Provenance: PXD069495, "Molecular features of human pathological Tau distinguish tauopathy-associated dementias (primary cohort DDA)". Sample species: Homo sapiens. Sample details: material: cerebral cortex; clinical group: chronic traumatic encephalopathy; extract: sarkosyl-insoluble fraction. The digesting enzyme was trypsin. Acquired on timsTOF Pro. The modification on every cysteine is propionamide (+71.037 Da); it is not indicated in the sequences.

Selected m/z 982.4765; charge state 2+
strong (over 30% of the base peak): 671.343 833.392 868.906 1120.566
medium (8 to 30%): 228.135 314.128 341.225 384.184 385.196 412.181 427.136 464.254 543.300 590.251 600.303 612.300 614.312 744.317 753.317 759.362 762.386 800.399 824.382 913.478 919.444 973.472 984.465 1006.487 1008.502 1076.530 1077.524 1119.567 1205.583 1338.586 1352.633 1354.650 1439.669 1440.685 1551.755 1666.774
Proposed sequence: AGVAPESFEYIEAHGTGTK, probability 99%
Error: +3.1 ppm | Share of listed intensity explained: 54% | Cleavages seen: 10 of 18 | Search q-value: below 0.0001 | Neutral mass: 1962.938 Da | Order taken from the database: A1-V3, P5-E6, H14-K19
Ions assigned:
| m/z | ion |
|---|---|
| 600.303 | y6 |
| 671.343 | y7 |
| 800.399 | y8 |
| 913.478 | y9 |
| 1076.530 | y10 |
| 1205.583 | y11 |
| 1352.633 | y12 |
| 1439.669 | y13 |
| 833.392 | y15^2 |
| 868.906 | y16^2 |
| 228.135 | b3 |
| 612.300 | b7 |
| 759.362 | b8 |
| 824.382 | y15-H2O^2 |
| 973.472 | precursor-H2O^2 |
| 1077.524 | y10+i |
| 1440.685 | y13+i |